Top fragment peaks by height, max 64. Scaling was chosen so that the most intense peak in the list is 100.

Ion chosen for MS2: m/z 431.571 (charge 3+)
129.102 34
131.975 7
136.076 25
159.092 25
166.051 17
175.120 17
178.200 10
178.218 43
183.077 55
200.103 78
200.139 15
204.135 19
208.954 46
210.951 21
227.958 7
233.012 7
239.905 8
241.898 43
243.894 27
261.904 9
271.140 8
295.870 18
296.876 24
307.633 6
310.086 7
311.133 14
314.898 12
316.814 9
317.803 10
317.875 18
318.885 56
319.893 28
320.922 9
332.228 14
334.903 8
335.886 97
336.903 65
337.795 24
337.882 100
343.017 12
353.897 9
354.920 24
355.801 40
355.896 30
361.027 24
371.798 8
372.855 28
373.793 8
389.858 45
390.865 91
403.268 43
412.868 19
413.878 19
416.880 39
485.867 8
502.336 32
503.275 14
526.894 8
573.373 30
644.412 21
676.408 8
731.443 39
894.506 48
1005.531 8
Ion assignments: 204.135 y2 +GK | 332.228 y3 +K | 403.268 y4 +A | 502.336 y5 +V | 573.373 y6 +A | 644.412 y7 +A | 731.443 y8 +S | 894.506 y9 +Y | 200.103 b2 +AQ | 271.140 b3 +A | 129.102 y1-H2O | 1005.531 y10-NH3 | 503.275 y10-NH3(2+) | 183.077 b2-NH3 | 136.076 Imm-Y
ID: AQAQYSAAVAKGK [99%]
Modifications: none; Elemental formula: C56H93N17O18; Theoretical neutral mass: 1291.6884 Da; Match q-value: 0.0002; Neutral mass: 1291.691 Da; Order not shown by the fragments: A1-Q2, G12-K13

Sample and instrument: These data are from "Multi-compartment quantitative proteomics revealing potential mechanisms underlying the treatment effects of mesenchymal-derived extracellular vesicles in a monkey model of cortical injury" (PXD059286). Species sampled: Macaca mulatta. Sample details: material: depleted plasma; health: cortical injury of primary motor cortex; time: 14 days after injury (before second infusion). For digestion, trypsin was used. Note that the data were acquired on Orbitrap Fusion Lumos with HCD fragmentation.